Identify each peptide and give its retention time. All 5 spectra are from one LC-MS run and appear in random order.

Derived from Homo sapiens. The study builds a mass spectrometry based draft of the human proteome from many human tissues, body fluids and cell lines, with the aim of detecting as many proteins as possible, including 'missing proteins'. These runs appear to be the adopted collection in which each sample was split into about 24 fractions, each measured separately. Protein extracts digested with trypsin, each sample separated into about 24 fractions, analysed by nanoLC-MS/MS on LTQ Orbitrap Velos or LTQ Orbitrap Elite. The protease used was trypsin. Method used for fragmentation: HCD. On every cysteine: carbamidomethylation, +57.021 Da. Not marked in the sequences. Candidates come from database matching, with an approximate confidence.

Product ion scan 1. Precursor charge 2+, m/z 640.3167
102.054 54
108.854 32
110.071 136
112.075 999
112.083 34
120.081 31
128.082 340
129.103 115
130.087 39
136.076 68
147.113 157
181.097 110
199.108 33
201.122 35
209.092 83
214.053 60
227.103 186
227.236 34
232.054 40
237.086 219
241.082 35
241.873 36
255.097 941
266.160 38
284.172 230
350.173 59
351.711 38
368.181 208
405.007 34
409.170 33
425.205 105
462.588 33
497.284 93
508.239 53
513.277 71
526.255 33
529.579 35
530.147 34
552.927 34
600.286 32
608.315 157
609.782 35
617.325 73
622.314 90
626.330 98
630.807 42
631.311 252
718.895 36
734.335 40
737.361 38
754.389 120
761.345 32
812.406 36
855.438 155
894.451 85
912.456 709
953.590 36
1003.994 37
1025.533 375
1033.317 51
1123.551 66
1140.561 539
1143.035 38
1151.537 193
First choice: (+42.01)-PDLGTQENVHK (prob. 0.99)
Interpreted peaks:
112.075,a1
255.097,b2
912.456,y8
1140.561,y10
1025.533,y9
631.311,prec-H2O++
284.172,y2
237.086,b2-H2O
368.181,b3
227.103,a2
147.113,y1
608.315,y5-H2O
855.438,y7
110.071,imm(H)
754.389,y6
129.103,y1-H2O
425.205,b4
626.330,y5
497.284,y4
894.451,y8-H2O
513.277,y9++
1123.551,y10-NH3
350.173,b3-H2O
102.054,imm(E)
508.239,b5-H2O
130.087,y1-NH3
266.160,y2-H2O
737.361,y6-NH3
526.255,b5
tR = 19.2 min

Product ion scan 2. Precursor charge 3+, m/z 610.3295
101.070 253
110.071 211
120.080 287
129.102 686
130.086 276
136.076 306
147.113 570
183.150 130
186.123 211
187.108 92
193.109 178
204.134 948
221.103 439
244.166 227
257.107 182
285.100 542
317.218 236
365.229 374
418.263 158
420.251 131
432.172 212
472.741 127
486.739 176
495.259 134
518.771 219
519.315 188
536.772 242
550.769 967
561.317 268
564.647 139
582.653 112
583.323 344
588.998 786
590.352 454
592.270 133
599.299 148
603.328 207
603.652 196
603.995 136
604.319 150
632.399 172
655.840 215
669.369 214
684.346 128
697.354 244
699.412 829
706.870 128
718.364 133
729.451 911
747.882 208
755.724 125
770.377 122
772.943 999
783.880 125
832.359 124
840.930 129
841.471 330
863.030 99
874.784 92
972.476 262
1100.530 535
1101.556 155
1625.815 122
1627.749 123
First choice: M(+15.99)HFPRSSLQPITTLGK (prob. 0.99)
Interpreted peaks:
772.943,y14++
550.769,b9++
204.134,y2
729.451,y7
699.412,y13++
588.998,prec-CH4SO+++
129.102,y1-H2O
147.113,y1
285.100,b2
1100.530,b9
221.103,b2-CH4SO
365.229,y7++
841.471,y15++
120.080,imm(F)
130.086,y1-NH3
561.317,y15+++
972.476,b8
101.070,imm(Q)
697.354,b12-H2O++
317.218,y3
655.840,b11++
669.369,int(PRSSLQ)
432.172,b3
186.123,y2-H2O
110.071,imm(H)
747.882,b13-H2O++
519.315,y5
257.107,a2
486.739,b8++
632.399,y6
418.263,y4
604.319,prec-H2O+++
599.299,b10++
420.251,y8-H2O++
187.108,y2-NH3
tR = 34.3 min

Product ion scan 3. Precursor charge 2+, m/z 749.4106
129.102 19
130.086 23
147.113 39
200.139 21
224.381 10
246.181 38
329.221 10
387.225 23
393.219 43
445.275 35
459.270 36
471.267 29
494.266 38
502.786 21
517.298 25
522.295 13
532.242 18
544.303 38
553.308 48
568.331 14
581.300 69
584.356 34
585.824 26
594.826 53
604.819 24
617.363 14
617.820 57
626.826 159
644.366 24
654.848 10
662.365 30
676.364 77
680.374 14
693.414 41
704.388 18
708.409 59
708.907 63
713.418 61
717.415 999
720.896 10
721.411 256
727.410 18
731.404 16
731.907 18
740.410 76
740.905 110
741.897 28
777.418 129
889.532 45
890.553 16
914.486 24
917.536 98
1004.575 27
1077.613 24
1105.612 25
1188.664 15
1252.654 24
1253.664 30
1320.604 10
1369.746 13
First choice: NLSRIHPVSTM(+15.99)VK (prob. 0.99)
Interpreted peaks:
717.415,prec-CH4SO++
721.411,b6
626.826,b11++
777.418,y7
740.905,prec-NH3++
917.536,b8
676.364,b12++
740.410,prec-H2O++
581.300,y5
713.418,y7-CH4SO
617.820,b11-H2O++
553.308,b10++
393.219,y3
693.414,a6
147.113,y1
246.181,y2
544.303,b10-H2O++
494.266,y4
459.270,b8++
584.356,b5
662.365,y6-H2O
1253.664,y11-NH3
471.267,b4
1004.575,b9
1105.612,b10
517.298,y5-CH4SO
1252.654,b11
914.486,y8
1077.613,a10
130.086,y1-NH3
502.786,b9++
200.139,a2
129.102,y1-H2O
704.388,b6-NH3
532.242,int(PVSTM(+15.99))
680.374,y6
329.221,y3-CH4SO
tR = 22.9 min

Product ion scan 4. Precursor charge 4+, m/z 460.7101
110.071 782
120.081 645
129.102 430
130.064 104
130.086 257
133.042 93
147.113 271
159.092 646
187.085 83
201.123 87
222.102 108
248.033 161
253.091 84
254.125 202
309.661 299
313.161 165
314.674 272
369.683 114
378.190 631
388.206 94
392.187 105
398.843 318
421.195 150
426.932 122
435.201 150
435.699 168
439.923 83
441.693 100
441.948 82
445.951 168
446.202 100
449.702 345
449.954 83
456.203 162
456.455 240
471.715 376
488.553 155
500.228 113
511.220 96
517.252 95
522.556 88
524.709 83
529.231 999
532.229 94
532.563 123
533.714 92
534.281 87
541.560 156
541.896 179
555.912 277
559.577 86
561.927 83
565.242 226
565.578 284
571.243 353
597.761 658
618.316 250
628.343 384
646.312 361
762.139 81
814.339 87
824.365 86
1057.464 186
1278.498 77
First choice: (+42.01)-NRFWHDTCFRCAK (prob. 0.99)
Interpreted peaks:
529.231,y8++
110.071,imm(H)
597.761,y9++
159.092,imm(W)
120.081,imm(F)
129.102,y1-H2O
471.715,y7++
646.312,b4
449.702,b6++
398.843,y9+++
565.578,b12+++ iso1
147.113,y1
130.086,y1-NH3
618.316,a4
456.455,prec-NH3++++
565.242,b12+++
1057.464,y8
541.896,b11+++ iso1
313.161,b2
456.203,prec-H2O++++
541.560,b11+++
421.195,y6++
500.228,b7++
222.102,b3-NH3++
392.187,b5++
517.252,y4-NH3
133.042,imm(C(cam))
534.281,y4
201.123,y2-NH3
253.091,int(HD)
561.927,y12+++
tR = 29.6 min

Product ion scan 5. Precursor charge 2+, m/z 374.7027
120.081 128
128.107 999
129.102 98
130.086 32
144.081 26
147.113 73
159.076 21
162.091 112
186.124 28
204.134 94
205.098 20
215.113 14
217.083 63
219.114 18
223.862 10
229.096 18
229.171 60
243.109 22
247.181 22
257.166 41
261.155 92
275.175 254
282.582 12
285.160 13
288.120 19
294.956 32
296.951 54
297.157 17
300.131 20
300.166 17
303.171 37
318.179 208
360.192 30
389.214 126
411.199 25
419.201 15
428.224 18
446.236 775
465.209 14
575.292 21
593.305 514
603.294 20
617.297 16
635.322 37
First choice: (+42.01)-LFGAGGGK (prob. 0.99)
Interpreted peaks:
128.107,a1
446.236,y6
593.305,y7
275.175,a2
318.179,y4
120.081,imm(F)
389.214,y5
129.102,y1-H2O
204.134,y2
261.155,y3
147.113,y1
303.171,b2
130.086,y1-NH3
360.192,b3
186.124,y2-H2O
243.109,int(GAGG)
205.098,int(FG)
297.157,y7++
300.166,y4-H2O
285.160,b2-H2O
tR = 37.4 min